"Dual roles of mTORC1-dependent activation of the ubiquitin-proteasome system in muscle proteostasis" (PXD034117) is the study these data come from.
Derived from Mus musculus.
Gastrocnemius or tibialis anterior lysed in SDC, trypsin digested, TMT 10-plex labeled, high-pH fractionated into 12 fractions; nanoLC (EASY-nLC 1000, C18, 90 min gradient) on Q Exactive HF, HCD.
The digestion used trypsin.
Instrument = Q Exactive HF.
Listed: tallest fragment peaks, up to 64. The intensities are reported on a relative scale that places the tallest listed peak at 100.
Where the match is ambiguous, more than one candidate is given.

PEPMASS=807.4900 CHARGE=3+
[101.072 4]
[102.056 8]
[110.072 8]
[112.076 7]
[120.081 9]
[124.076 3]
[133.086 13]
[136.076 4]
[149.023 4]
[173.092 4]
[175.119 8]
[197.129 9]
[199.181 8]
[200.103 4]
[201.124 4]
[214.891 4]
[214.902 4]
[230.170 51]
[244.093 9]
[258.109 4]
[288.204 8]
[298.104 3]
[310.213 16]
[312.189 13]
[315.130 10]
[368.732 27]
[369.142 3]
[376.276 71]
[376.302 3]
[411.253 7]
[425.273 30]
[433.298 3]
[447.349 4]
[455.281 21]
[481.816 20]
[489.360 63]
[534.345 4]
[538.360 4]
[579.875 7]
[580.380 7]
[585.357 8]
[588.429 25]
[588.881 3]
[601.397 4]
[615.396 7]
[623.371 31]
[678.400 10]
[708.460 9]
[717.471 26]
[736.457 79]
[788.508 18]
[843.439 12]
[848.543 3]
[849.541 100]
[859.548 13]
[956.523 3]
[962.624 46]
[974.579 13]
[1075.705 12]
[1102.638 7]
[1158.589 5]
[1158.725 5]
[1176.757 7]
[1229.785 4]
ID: [TMT6plex]-PQPAILLLTAAQDAAEVLK[TMT6plex]
Certainty: confident, 99%
Mods: a TMT 6/10/11-plex tag on the N-terminus and a TMT 6/10/11-plex tag on K19; Theoretical neutral mass: 2419.4456 Da; Bonds covered: 15 of 18; Taxon: Mus musculus; Residues whose order the peaks leave open: P1-Q2, P3-A4
Identified fragments: 101.072 (Imm-Q); 102.056 (Imm-E); 173.092 (internal-TA); 200.103 (internal-AQ); 230.170 (cleaved tag); 244.093 (internal-QD); 258.109 (internal-DAA); 315.130 (internal-AQD); 376.276 (y1); 455.281 (b2); 489.360 (y2); 588.429 (y3); 623.371 (b4); 708.460 (a5); 717.471 (y4); 736.457 (b5); 788.508 (y5); 849.541 (b6); 859.548 (y6); 962.624 (b7); 974.579 (y7); 1075.705 (b8); 1102.638 (y8); 1176.757 (b9); 1229.785 (b10-H2O)